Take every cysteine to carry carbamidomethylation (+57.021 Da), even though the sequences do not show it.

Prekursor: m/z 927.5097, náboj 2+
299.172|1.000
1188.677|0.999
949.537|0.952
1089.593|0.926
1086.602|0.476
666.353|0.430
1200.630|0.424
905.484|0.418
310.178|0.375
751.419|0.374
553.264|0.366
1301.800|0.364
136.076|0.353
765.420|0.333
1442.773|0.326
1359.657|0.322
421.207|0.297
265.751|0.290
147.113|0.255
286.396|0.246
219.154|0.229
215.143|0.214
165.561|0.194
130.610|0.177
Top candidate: LGQLELNHALVINEYK
Certainty: very strong, 99%
Formula: C84H136N22O25 | Monoisotopic mass: 1853.0047 Da | Precursor error: +0.1 ppm | Intensity explained: 77% | Bond coverage: 10 of 15 | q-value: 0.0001 | Protein match: Golgin subfamily A member 2 (LOC113501252, A0A7E5WBU3) | Protein's organism: Trichoplusia ni | Residues whose order the peaks leave open: L1-Q3, E5-L6, A9-L10, N13-E14
Fragment ions:
299.172,b3
1188.677,b11
949.537,y8
1089.593,b10
1086.602,y9
666.353,y5
1200.630,y10
905.484,b8
310.178,y2
553.264,y4
136.076,imm(Y)
765.420,y6
1442.773,y12
421.207,y3-H2O
147.113,y1

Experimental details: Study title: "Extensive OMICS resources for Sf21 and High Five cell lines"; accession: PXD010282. Species in the dataset: Spodoptera frugiperda and Trichoplusia ni. The sample: strain: High Five; material: cells; extract: tryptic peptides, high pH reversed-phase prefractionated; method: MaxQuant Andromeda peak list, HCD FTMS. Enzymatic digestion was performed using trypsin. The peak lists were processed by MaxQuant, which moves fragments of known charge to their 1+ m/z.